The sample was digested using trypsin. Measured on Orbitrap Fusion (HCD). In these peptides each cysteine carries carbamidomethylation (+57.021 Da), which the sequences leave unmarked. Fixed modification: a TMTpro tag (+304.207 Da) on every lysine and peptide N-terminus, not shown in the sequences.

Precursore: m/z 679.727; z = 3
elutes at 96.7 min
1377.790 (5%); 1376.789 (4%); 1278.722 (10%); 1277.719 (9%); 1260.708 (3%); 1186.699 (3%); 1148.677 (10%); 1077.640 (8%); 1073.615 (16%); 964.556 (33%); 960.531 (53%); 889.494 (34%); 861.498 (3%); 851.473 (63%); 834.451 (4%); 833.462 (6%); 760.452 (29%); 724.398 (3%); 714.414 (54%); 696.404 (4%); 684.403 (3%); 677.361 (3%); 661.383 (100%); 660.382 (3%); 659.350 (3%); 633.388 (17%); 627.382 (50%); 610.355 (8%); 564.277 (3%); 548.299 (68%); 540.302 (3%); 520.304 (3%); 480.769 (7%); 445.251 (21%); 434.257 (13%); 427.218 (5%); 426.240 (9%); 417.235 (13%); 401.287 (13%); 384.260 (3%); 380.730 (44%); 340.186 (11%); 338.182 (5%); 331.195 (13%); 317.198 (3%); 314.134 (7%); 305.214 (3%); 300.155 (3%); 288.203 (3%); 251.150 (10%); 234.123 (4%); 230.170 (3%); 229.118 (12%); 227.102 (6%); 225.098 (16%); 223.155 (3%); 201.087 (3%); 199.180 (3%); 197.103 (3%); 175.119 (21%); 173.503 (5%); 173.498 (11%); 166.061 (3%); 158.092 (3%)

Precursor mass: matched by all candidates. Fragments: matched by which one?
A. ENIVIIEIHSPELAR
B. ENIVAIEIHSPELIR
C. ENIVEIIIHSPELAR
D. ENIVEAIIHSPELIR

Answer: D (ENIVEAIIHSPELIR). b and y ions with a match: 7 for A, 16 for B, 9 for C and 20 for D.

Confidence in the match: confident, 99%
Identified fragments:
175.119: y1
288.203: y2
401.287: y3
627.382: y5
714.414: y6
851.473: y7
426.240: y7(2+)
964.556: y8
1077.640: y9
1148.677: y10
1277.719: y11
1376.789: y12
434.257: b1
548.299: b2
661.383: b3
760.452: b4
889.494: b5
960.531: b6
1073.615: b7
1186.699: b8
158.092: y1-NH3
384.260: y3-NH3
610.355: y5-NH3
696.404: y6-H2O
833.462: y7-H2O
834.451: y7-NH3
417.235: y7-H2O(2+)
520.304: a2
633.388: a3
861.498: a5
197.103: internal HS-CO
201.087: internal EA
223.155: internal IH-CO
225.098: internal HS
227.102: internal PE
229.118: internal VE
251.150: internal IH
300.155: internal VEA
314.134: internal SPE
338.182: internal IHS
340.186: internal PEL
427.218: internal SPEL
305.214: tag ion
1278.722: y11+i
1377.790: y12+i